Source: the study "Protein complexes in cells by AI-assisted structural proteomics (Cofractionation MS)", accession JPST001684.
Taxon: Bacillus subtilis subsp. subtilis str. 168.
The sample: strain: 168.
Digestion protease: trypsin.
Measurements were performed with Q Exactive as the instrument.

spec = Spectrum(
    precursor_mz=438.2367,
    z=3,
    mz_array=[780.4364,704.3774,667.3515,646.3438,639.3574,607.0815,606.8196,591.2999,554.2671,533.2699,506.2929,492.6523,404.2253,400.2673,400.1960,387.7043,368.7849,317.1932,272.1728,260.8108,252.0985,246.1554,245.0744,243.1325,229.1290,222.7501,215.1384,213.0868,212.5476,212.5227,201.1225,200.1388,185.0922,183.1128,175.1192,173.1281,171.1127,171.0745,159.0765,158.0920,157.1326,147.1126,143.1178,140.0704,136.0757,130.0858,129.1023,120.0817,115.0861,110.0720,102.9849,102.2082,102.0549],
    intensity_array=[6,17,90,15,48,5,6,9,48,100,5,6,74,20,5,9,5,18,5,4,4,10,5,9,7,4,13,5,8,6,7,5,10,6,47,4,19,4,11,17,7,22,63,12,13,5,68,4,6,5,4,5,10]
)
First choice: NREPGLIESAAR (confidence 0.99)
PTMs: none; Elemental formula: C54H93N19O19; Explained intensity: 66%; Bond coverage: 8 of 11; Taxon: Bacillus subtilis; Observed mass: 1311.688 Da; Residues whose order the peaks leave open: N1-E3, P4-G5
Assignments: immonium E = 102.05; internal GL-CO = 143.12; y1-NH3 = 158.09; internal SA = 159.08; internal GL = 171.11; y1 = 175.12; internal IE-CO = 215.14; y2-NH3 = 229.13; internal IE = 243.13; y2 = 246.16; y3 = 317.19; b3 = 400.20; y4 = 404.23; y5 = 533.27; b5 = 554.27; a6 = 639.36; y6 = 646.34; b6 = 667.35; b7 = 780.44